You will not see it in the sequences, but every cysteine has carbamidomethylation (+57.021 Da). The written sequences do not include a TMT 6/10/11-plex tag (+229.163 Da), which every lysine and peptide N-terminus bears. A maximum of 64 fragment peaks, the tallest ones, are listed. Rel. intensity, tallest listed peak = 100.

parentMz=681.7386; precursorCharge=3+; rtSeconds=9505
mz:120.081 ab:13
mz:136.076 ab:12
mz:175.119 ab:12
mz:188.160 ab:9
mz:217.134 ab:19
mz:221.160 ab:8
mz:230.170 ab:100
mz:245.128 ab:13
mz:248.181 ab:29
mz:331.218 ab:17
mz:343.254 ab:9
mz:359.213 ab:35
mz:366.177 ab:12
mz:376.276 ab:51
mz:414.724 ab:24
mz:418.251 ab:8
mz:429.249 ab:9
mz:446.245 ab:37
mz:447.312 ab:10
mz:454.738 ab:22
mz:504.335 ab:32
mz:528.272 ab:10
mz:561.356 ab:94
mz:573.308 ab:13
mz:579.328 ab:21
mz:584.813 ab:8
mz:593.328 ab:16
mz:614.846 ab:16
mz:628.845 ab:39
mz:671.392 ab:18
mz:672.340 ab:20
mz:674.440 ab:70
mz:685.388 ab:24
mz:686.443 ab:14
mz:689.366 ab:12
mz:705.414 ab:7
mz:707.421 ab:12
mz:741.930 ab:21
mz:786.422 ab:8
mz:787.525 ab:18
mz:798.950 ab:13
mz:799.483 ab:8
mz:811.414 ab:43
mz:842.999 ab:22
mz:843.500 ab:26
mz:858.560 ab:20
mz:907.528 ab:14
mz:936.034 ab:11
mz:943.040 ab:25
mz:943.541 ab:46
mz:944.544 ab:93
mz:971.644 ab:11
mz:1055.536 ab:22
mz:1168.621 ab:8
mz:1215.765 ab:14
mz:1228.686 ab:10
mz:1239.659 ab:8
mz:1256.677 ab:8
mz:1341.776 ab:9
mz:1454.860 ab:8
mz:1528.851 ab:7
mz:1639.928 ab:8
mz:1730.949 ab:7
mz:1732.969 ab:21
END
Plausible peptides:
- ESPERPFLAILGGAK (high)
Modified residues: only the fixed ones
Calculated monoisotopic mass: 2042.1930 Da
Precursor mass error: +0.5 ppm
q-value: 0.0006
Source protein: Phosphoglycerate kinase 1 (PGK1, P00558)
Organism: Homo sapiens
Neutral mass: 2042.194 Da
Termini: one end was not made by the enzyme
Order taken from the database: P3-E4, P6-F7
Fragment assignments: 120.081 (imm. F), 217.134 (internal PF-CO), 230.170 (intact tag), 245.128 (internal PF), 331.218 (a1), 359.213 (b1), 376.276 (y1), 414.724 (b5(2+)), 418.251 (a2), 429.249 (internal PFLA), 446.245 (b2), 447.312 (y2), 454.738 (b6-NH3(2+)), 504.335 (y3), 528.272 (b7-NH3(2+)), 561.356 (y4), 584.813 (b8-NH3(2+)), 593.328 (b8(2+)), 628.845 (b9(2+)), 672.340 (b4), 674.440 (y5), 685.388 (b10(2+)), 686.443 (y11(2+)), 741.930 (b11(2+)), 787.525 (y6), 798.950 (b13(2+)), 799.483 (y13(2+)), 811.414 (b5-NH3), 842.999 (y14(2+)), 843.500 (y14(2+) 13C), 858.560 (y7), 971.644 (y8), 1055.536 (b7-NH3), 1168.621 (b8-NH3), 1215.765 (y10), 1228.686 (a9), 1239.659 (b9-NH3), 1256.677 (b9)

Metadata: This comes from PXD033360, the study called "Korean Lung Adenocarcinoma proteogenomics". The biological material was derived from Homo sapiens. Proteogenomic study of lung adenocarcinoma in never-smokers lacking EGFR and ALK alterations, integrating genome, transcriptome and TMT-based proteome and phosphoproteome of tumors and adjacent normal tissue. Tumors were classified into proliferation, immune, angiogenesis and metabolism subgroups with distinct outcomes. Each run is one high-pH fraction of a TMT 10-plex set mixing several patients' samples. Experimental condition: material: lung tissue; clinical group: never-smoker lung adenocarcinoma without EGFR or ALK alteration; extract: tryptic peptides, high-pH reversed-phase fraction, global proteome; fraction: 16. The digest was prepared with trypsin. Peptides were fragmented with HCD and the spectra were recorded on Q Exactive.